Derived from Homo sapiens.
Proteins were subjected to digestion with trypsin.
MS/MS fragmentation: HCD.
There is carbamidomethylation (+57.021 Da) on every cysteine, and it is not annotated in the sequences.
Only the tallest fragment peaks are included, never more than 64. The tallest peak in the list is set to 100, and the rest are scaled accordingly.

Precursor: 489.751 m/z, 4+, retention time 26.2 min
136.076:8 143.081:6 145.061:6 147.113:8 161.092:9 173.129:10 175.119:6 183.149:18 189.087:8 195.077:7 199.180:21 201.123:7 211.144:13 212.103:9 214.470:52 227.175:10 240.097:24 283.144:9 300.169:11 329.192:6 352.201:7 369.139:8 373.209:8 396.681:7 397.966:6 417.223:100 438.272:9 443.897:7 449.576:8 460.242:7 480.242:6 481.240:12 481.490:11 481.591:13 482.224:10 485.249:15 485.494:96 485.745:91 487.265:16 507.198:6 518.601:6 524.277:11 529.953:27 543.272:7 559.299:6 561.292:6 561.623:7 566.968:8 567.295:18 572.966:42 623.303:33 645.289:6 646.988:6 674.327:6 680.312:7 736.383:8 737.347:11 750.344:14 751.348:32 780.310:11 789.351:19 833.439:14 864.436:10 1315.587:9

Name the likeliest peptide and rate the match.
[Gln->pyro-Glu]-QQEQLRYEQERRPGR - 95%

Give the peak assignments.
- 175.119: y1
- 329.192: y3
- 214.470: y5+++
- 300.169: y7+++
- 449.576: y10+++
- 487.265: y11+++
- 529.953: y12+++
- 572.966: y13+++
- 240.097: b2
- 369.139: b3
- 1315.587: b10
- 543.272: b12+++
- 212.103: a2
- 485.249: parent-H2O++++
- 485.494: parent-NH3++++
- 136.076: imm. Y
- 485.745: parent-NH3++++ M+1